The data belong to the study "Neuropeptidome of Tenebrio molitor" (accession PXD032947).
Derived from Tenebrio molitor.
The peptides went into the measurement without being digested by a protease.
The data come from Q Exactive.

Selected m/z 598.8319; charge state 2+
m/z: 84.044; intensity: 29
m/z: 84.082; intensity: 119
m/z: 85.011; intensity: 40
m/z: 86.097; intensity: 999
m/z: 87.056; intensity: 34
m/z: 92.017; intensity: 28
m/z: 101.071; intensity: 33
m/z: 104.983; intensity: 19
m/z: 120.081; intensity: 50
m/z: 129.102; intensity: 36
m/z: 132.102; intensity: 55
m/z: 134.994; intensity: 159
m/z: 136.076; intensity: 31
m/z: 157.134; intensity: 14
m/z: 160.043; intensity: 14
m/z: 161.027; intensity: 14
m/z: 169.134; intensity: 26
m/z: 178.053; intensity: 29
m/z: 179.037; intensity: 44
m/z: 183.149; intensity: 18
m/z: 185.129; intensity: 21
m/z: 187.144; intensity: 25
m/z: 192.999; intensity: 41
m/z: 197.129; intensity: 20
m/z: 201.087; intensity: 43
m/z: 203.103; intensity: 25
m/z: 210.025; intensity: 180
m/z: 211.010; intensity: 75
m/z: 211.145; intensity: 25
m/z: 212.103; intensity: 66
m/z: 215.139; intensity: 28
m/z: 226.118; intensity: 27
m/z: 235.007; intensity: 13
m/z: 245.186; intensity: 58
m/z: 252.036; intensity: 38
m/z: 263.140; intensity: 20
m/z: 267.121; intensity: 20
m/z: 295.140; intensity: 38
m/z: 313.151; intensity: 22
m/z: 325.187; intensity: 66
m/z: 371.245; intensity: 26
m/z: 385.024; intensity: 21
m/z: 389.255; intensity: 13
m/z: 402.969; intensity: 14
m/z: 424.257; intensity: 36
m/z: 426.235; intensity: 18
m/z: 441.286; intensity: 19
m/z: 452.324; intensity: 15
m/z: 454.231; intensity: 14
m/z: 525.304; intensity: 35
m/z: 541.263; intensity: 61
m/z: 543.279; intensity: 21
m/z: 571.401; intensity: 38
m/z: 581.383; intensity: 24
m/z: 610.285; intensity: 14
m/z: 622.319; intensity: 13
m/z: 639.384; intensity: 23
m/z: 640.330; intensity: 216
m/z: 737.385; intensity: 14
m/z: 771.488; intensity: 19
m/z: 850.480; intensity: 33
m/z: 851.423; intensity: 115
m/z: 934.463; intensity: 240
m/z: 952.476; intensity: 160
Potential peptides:
- VPQVTDPNTIL - 99%
Mods: none; Chemical formula: C53H89N13O18; Theoretical neutral mass: 1195.6449 Da; Error: +3.7 ppm; Stretches of unproven order: V1-P2
Fragment annotation: imm. L/I 86.097; b9-H2O 934.463; b6 640.330; b9 952.476; b8 851.423; int(PN) 212.103; b3 325.187; int(PQVTD) 541.263; y2 245.186; y1 132.102; int(PNT-H2O) 295.140; b4 424.257; b5 525.304; imm. N 87.056; imm. Q 101.071; imm. Q-NH3 84.044; int(TI) 215.139; int(PQ) 226.118; a2 169.134; int(TI-CO) 187.144; int(PNT) 313.151; b2 197.129; int(PQVT) 426.235; b7 737.385; b6-H2O 622.319